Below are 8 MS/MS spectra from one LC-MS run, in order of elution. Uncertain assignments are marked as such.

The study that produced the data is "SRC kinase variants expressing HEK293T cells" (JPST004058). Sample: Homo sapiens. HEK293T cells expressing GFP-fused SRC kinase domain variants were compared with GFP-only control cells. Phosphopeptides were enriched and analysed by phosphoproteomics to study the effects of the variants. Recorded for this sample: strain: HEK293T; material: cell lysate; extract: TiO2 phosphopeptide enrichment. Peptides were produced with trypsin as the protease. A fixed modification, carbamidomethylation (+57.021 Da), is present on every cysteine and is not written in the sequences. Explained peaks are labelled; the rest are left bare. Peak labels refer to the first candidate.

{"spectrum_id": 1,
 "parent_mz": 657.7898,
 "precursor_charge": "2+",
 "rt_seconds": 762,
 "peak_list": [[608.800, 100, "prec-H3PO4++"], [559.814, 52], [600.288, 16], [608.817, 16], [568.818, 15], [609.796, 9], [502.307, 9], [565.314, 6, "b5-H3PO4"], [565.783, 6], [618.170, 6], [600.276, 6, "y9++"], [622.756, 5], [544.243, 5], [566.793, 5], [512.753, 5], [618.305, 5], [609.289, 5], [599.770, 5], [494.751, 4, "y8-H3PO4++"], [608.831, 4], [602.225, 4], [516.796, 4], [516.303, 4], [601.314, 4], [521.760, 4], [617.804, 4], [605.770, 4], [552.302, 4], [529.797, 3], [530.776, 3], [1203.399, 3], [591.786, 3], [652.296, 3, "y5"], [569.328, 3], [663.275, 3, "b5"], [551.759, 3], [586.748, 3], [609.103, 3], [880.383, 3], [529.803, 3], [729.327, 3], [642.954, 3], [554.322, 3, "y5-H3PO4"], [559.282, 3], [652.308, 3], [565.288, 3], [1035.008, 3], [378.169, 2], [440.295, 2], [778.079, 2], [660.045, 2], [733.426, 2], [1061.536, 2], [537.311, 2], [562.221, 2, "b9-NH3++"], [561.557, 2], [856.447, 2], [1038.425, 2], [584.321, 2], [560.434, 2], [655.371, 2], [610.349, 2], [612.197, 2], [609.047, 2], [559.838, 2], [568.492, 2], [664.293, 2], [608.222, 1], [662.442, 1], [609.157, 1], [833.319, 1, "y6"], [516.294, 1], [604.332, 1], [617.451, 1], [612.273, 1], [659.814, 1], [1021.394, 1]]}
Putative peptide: DIPRT(+79.97)PS(+79.97)RGR
Est. probability: 0.90
Molecular formula: C47H85N19O21P2; Precursor mass error: +0.6 ppm

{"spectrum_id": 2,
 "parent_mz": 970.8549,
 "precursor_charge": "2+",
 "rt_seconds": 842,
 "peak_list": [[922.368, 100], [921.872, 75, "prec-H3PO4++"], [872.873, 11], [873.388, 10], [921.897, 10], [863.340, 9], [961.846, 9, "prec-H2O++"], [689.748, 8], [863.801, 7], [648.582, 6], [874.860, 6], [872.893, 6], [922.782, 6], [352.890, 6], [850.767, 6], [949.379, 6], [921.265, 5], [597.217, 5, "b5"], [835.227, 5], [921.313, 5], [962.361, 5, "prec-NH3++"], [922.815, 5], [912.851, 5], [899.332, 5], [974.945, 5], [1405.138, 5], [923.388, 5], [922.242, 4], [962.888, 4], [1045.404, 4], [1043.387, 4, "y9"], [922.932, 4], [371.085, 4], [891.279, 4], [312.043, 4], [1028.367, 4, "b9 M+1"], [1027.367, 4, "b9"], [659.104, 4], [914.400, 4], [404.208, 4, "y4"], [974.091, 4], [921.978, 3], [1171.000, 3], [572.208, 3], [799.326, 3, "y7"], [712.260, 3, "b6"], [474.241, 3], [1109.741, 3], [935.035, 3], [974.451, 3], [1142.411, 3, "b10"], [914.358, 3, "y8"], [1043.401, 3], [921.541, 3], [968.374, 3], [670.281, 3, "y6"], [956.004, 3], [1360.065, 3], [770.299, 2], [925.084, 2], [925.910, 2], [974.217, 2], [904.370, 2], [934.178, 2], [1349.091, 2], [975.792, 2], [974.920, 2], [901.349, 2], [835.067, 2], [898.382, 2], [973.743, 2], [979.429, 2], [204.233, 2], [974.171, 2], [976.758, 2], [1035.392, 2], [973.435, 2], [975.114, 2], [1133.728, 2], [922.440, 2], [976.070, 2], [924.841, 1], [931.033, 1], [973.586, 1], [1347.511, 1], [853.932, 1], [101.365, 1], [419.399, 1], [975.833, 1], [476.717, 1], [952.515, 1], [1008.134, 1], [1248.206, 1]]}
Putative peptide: S(+79.97)KATEDGEEDEVS(+79.97)AGEK
Est. probability: 0.85
Other contenders: something unlisted (prob. 0.15)
Molecular formula: C70H115N19O41P2; Precursor mass error: -1.1 ppm

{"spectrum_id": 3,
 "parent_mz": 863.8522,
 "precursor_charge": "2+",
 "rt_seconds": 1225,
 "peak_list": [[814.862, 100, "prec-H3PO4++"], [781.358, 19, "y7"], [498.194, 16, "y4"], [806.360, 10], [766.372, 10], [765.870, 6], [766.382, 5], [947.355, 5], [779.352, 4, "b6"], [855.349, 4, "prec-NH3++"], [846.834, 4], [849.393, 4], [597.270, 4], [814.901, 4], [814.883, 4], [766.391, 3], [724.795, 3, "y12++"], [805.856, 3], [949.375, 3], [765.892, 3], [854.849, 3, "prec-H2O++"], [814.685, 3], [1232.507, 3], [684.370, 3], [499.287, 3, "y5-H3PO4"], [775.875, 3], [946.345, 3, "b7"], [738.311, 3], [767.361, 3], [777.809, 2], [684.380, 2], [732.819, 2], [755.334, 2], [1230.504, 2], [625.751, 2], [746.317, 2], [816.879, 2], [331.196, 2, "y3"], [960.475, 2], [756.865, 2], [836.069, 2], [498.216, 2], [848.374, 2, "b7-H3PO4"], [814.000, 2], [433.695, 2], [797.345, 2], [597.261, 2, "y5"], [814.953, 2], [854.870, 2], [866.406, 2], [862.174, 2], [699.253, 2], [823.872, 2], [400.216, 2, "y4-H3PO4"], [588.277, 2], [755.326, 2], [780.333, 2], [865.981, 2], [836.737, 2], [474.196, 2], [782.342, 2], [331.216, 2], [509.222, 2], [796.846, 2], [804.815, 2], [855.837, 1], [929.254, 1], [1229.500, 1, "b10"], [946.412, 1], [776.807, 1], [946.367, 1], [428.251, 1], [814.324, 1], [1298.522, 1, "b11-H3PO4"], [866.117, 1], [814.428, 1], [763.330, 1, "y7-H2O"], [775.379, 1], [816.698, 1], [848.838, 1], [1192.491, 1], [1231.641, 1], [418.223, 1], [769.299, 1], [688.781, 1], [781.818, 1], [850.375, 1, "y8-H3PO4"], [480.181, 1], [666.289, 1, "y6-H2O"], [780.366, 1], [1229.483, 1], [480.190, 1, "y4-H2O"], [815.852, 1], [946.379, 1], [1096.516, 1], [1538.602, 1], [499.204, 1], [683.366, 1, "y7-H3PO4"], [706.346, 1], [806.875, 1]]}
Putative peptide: FMEQSRS(+79.97)PSVS(+79.97)PSK
Est. probability: 0.85
Other contenders: something unlisted (prob. 0.15)
Molecular formula: C66H109N19O29P2S; Precursor mass error: +3.7 ppm

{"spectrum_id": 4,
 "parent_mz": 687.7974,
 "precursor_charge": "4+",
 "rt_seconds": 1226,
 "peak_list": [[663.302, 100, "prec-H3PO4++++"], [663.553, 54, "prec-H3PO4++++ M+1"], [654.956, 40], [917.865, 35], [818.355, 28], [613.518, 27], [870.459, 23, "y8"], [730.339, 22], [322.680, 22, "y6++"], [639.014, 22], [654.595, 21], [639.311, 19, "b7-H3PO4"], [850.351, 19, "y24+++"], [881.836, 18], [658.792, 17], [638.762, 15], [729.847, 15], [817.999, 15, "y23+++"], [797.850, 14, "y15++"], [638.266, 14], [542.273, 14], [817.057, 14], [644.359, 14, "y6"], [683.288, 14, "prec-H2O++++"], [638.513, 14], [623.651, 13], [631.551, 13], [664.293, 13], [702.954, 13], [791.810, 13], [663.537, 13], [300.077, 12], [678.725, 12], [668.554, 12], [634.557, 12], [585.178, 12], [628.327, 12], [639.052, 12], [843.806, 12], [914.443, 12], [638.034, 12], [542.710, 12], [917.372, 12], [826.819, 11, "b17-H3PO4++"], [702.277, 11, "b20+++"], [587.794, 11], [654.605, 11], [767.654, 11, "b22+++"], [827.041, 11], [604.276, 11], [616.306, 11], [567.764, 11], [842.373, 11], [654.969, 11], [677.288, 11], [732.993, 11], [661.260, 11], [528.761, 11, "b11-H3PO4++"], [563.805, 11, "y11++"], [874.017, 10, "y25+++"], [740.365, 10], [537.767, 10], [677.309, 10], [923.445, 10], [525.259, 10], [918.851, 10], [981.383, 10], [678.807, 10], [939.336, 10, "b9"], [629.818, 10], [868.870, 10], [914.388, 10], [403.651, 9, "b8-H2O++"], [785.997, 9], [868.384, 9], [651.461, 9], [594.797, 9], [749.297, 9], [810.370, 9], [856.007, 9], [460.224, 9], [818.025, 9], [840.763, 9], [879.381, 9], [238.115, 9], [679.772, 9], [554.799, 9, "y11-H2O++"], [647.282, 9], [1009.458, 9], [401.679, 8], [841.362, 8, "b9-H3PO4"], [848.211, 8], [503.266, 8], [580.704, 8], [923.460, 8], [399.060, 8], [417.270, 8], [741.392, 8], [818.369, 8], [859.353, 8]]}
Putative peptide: KAPSAS(+79.97)DSDSKADS(+79.97)DGAKPEPVAMAR
Est. probability: 0.30
Other contenders: KAPS(+79.97)ASDSDSKADS(+79.97)DGAKPEPVAMAR (prob. 0.30); KAPSASDS(+79.97)DSKADS(+79.97)DGAKPEPVAMAR (prob. 0.10); KAPSASDSDS(+79.97)KADS(+79.97)DGAKPEPVAMAR (prob. 0.05); something unlisted (prob. 0.25)
Positional isomers that this scan does not fully resolve.

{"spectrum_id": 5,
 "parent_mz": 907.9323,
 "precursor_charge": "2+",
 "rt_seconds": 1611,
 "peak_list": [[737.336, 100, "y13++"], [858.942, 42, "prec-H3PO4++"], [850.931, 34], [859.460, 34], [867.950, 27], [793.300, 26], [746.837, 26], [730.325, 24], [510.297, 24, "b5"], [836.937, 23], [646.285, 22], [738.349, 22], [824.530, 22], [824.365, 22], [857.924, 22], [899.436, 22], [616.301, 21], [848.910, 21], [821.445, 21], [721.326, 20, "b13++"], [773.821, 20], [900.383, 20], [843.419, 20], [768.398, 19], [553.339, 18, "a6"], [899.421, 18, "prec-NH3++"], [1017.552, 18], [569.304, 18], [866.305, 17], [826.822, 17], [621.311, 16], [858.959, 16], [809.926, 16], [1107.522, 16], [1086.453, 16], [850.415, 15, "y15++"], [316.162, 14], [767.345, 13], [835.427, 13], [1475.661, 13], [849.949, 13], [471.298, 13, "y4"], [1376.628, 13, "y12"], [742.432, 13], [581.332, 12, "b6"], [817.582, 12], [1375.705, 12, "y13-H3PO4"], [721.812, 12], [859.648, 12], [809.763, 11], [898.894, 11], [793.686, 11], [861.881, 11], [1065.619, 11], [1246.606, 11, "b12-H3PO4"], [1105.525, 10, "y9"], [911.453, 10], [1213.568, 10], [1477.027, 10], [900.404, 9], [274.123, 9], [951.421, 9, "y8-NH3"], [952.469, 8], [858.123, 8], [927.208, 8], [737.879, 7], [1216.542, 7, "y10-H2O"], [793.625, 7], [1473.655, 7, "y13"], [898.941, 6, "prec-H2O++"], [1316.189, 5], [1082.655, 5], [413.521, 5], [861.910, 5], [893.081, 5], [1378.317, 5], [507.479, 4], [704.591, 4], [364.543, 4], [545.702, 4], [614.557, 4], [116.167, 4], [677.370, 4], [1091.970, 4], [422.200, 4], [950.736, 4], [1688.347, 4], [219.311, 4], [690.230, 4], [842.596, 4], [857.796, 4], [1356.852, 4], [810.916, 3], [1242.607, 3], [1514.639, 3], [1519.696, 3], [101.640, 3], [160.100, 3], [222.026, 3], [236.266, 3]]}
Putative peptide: DILPAAEHQTTS(+79.97)PVQK
Est. probability: 0.70
Other contenders: DILPAAEHQT(+79.97)TSPVQK (prob. 0.10); DILPAAEHQTT(+79.97)SPVQK (prob. 0.10)
Positional isomers that this scan does not fully resolve.

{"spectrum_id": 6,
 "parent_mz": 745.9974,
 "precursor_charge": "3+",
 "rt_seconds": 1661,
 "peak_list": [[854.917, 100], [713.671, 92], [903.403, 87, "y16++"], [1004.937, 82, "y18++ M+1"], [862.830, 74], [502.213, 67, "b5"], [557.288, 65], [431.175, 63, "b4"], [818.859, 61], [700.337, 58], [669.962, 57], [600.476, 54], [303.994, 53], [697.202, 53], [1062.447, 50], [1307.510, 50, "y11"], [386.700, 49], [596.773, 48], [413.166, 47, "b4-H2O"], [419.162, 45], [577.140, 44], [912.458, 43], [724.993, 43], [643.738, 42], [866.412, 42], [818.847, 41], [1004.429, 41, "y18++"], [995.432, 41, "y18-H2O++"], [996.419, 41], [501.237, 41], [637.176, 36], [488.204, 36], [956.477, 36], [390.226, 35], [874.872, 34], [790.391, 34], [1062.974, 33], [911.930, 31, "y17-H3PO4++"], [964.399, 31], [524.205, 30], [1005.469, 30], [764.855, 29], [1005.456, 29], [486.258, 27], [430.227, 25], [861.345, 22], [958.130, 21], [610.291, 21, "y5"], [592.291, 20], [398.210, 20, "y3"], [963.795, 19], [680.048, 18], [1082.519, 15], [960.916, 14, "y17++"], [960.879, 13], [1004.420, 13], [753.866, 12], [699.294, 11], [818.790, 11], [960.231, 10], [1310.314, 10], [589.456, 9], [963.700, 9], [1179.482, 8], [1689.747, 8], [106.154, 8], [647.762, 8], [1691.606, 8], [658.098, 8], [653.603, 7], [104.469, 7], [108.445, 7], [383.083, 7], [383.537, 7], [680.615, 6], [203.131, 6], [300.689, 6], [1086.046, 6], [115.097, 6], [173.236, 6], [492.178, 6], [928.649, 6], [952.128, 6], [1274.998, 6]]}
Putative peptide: LDSDAVNTIESQSVS(+79.97)PDHNK
Est. probability: 0.65
Other contenders: LDSDAVNTIESQS(+79.97)VSPDHNK (prob. 0.15); LDSDAVNTIES(+79.97)QSVSPDHNK (prob. 0.05)
Positional isomers that this scan does not fully resolve.

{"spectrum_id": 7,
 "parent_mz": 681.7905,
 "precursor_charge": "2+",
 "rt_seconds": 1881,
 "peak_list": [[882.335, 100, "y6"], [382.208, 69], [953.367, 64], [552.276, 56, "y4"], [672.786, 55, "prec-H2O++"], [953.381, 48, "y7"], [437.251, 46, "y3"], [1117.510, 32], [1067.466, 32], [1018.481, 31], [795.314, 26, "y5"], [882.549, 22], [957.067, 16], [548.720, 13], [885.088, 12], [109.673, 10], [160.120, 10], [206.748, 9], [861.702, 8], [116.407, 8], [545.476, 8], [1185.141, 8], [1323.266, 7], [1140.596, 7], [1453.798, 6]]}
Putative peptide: (-17.03)-QQGLASY(+79.97)DYVR
Est. probability: 0.98
Molecular formula: C57H84N15O22P; Precursor mass error: +0.8 ppm

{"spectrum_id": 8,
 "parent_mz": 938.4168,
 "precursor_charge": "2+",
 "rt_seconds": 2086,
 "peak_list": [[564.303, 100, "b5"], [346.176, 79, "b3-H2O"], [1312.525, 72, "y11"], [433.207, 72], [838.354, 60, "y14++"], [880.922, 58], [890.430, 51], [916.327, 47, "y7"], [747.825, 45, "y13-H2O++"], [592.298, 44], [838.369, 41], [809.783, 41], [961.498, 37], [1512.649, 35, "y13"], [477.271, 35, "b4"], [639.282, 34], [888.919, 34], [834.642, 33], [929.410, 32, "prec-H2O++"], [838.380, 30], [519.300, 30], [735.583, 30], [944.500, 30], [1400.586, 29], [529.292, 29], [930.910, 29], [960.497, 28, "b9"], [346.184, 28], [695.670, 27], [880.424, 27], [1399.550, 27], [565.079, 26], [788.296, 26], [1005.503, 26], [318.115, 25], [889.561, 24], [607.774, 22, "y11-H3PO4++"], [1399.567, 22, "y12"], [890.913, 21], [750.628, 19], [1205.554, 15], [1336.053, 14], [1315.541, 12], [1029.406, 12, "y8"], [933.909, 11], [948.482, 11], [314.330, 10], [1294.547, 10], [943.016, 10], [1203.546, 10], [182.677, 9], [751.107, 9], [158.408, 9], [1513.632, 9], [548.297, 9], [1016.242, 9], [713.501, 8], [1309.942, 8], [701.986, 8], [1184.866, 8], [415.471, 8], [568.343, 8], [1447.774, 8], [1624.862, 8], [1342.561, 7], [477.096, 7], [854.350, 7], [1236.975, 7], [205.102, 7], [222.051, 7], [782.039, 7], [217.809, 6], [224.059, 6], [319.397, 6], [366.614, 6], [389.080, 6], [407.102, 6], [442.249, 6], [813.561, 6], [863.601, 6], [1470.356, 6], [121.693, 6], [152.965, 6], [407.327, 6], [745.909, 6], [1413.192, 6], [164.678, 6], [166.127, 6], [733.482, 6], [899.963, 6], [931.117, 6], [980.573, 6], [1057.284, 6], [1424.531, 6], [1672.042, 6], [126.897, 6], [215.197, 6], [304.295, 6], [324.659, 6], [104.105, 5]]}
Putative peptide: VTYLSPDAIEDTES(+79.97)QK
Est. probability: 0.75
Other contenders: VTYLSPDAIEDT(+79.97)ESQK (prob. 0.15)
Positional isomers that this scan does not fully resolve.